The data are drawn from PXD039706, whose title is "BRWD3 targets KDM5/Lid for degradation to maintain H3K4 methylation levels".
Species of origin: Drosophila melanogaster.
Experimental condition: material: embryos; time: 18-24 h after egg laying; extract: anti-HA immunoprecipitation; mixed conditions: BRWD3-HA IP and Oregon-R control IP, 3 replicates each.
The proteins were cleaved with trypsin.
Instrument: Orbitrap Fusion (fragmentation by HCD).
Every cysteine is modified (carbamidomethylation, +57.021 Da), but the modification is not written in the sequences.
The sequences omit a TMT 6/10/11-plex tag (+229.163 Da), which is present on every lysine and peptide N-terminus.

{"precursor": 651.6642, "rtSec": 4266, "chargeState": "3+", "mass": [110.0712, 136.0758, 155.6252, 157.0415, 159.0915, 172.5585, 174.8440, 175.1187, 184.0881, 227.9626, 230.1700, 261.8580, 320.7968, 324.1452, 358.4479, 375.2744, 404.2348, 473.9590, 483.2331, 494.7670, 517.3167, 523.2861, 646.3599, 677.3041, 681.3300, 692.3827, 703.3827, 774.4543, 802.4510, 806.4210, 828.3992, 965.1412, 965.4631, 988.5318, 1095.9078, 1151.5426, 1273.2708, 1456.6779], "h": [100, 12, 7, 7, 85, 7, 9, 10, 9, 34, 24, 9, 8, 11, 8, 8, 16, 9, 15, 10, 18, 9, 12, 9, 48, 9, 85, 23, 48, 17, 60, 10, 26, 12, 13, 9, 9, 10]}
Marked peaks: 175.1187 y1+, 681.3300 y5+, 828.3992 y6+, 965.4631 y7+, 483.2331 y7++, 1151.5426 y8+, 404.2348 b2+, 517.3167 b3+, 646.3599 b4+, 703.3827 b5+, 802.4510 b6+, 988.5318 b7+, 774.4543 a6+, 324.1452 internal-WH, 110.0712 imm H, 136.0758 imm Y, 159.0915 imm W, 230.1700 intact tag
Plausible peptides:
1) SSLEGVWHFTYQNR | 0.99
Molecular formula: C86[13C]4H130N23[15N]O25
Theoretical neutral mass: 1951.9743 Da
Mass error: -1.8 ppm
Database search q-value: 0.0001
Measured neutral mass: 1951.971 Da